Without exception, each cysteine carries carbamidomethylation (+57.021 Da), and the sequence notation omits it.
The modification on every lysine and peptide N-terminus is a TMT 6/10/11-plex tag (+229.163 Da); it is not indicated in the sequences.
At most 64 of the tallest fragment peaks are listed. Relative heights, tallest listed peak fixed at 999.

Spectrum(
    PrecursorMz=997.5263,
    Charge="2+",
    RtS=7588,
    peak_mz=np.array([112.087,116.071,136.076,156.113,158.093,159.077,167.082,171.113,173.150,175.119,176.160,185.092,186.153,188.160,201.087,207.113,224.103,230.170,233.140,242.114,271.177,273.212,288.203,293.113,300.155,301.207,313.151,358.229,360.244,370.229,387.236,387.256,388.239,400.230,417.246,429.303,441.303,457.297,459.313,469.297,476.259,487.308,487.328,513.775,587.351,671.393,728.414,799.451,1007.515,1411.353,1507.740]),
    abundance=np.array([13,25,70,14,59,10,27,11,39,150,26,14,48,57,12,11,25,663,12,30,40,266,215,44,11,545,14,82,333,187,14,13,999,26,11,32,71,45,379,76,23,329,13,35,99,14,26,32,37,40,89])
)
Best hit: ASVPSGASTGAYEAVELR (0.99)
Modifications: only the fixed ones
Chemical formula: C83[13C]4H141N22[15N]O30
Calculated mass: 1993.0319 Da
Precursor mass error: +3.1 ppm
Backbone bonds with an ion: 11 of 17
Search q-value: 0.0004
Neutral mass: 1993.038 Da
Fragment matches: 175.119: y1 | 288.203: y2 | 417.246: y3 | 587.351: y5 | 1007.515: y9 | 1507.740: y15 | 301.207: b1 | 388.239: b2 | 487.308: b3 | 671.393: b5 | 728.414: b6 | 799.451: b7 | 158.093: y1-NH3 | 271.177: y2-NH3 | 370.229: b2-H2O | 469.297: b3-H2O | 273.212: a1 | 360.244: a2 | 459.313: a3 | 159.077: int(AS) | 167.082: int(PS-H2O) | 171.113: int(AV) | 185.092: int(PS) | 201.087: int(EA) | 224.103: int(PSG-H2O) | 242.114: int(PSG) | 293.113: int(YE) | 300.155: int(EAV) | 313.151: int(PSGA) | 112.087: R-NH3 immonium | 136.076: Y immonium | 230.170: intact tag

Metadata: Organism of origin: Emiliania huxleyi. Cells sonicated in SDS buffer, FASP/on-filter tryptic digest, TMT labelling, C18 desalting; nanoLC (EASY-nLC 1000, C18, 4 h gradient) on Q Exactive HF. Proteolysis was carried out with trypsin. Fragmentation was carried out by HCD, with Q Exactive HF as the instrument.